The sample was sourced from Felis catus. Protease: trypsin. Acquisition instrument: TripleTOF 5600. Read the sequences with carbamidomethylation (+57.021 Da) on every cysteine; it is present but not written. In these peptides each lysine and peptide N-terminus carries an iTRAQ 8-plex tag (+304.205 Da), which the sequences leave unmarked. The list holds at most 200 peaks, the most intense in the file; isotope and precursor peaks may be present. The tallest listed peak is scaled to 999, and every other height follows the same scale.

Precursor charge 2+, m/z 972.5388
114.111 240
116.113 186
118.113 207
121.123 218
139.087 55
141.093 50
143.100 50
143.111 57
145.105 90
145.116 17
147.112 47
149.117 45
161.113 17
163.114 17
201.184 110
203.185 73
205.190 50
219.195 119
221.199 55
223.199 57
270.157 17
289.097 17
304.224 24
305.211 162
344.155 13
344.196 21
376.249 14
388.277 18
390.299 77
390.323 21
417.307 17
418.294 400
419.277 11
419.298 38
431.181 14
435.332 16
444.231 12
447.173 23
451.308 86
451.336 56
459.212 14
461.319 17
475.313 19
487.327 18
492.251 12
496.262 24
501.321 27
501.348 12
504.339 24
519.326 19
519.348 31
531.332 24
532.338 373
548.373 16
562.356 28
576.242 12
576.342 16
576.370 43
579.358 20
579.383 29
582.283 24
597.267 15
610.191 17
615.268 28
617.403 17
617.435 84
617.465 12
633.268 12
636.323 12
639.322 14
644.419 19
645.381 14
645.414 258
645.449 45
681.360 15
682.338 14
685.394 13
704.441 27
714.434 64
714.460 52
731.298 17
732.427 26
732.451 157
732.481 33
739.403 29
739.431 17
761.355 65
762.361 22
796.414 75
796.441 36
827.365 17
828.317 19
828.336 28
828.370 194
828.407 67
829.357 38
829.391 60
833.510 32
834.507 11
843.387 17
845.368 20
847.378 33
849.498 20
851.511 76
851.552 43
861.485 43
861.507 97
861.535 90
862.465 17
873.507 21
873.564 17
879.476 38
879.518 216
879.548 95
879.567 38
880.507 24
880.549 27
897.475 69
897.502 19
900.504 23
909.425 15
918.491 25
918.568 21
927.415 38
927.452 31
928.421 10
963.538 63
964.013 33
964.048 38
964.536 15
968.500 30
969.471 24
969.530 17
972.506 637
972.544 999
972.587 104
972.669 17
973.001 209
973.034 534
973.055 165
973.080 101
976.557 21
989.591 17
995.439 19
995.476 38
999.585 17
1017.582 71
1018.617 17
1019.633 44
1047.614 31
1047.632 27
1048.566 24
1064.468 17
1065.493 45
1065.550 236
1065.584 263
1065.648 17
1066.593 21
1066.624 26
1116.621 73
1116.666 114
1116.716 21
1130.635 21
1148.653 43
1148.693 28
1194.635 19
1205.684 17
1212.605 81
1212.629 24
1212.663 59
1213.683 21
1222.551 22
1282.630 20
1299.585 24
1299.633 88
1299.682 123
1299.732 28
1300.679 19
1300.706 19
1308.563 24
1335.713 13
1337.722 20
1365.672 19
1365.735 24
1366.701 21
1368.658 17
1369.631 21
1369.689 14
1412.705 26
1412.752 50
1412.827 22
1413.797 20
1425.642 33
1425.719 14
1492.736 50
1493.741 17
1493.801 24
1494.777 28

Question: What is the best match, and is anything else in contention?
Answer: LNISFPATGCQK
Confidence: near certain
Other contenders: none

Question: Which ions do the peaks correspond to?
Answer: 972.544 [p++], 418.294 [b1+], 532.338 [b2+], 645.414 [b3+], 114.111 [reporter ion], 1065.550 [y7+], 121.123 [reporter ion], 879.518 [b5+], 118.113 [reporter ion], 116.113 [reporter ion], 305.211 [intact tag], 732.451 [b4+], 1299.682 [y9+], 861.507 [b5-H2O+], 451.308 [y1+], 617.435 [a3+], 390.299 [a1+], 897.475 [y5+], 714.434 [b4-H2O+], 963.538 [p-H2O++], 1412.752 [y10+], 1148.653 [b8+], 419.298 [b1+ isotope], 879.476 [y5-H2O+], 964.048 [p-H2O++ isotope], 796.441 [y4+], 964.013 [p-NH3++], 1047.614 [b7+], 968.500 [y6+], 739.403 [y3+], 579.383 [y2+], 562.356 [y2-NH3+], 504.339 [a2+], 1365.735 [b10+], 1212.629 [y8+], 1493.801 [b11+], 976.557 [b6+], 1130.635 [b8-H2O+], 1282.630 [y9-NH3+], 1337.722 [a10+], 1300.679 [y9+ isotope], 1194.635 [y8-H2O+], 1205.684 [b9+]

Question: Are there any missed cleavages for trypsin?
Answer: No missed sites.

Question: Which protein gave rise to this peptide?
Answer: Small ribosomal subunit protein eS6 (RPS6, A0ABI7YLR6), residues 69 to 80.